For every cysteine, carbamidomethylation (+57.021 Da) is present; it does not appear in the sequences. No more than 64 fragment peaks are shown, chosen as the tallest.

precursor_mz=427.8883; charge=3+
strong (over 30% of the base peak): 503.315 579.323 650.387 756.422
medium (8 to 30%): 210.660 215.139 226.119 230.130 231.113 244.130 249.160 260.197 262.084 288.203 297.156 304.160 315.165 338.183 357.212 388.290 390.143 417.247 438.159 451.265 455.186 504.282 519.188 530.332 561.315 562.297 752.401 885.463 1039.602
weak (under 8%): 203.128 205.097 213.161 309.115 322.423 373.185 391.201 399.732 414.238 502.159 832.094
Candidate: M(ox)NQEIFDKIK [99%]
Modifications: oxidation on M1
Chemical formula: C56H92N14O18S
Calculated monoisotopic mass: 1280.6435 Da
Explained intensity: 27%
Observed mass: 1280.643 Da
Stretches of unproven order: M1-N2, I9-K10
Fragment ions: y2 (260.197), y3 (388.290), y4 (503.315), y5 (650.387), b2 (262.084), b3 (390.143), b4 (519.188), b4-CH4SO (455.186), b4-NH3 (502.159), int(DKI) (357.212), int(IFDK) (504.282)

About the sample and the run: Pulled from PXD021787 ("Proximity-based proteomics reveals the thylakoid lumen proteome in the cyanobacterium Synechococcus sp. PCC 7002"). Species listed for the study: Synechococcus sp. and Picosynechococcus sp. PCC 7002. Recorded for this sample: strain: PCC 7002; material: cells; medium: A+ medium, 37 °C, continuous light; treatment: biotin-phenol 2.5 mM 30 min then H2O2 10 mM 1 min (APEX2 labelling); extract: streptavidin enrichment of biotinylated proteins, on-bead trypsin digest. Protein cleavage by trypsin. These spectra were measured on Q Exactive HF-X. Charge deconvolution was applied to those fragments whose charge was readable.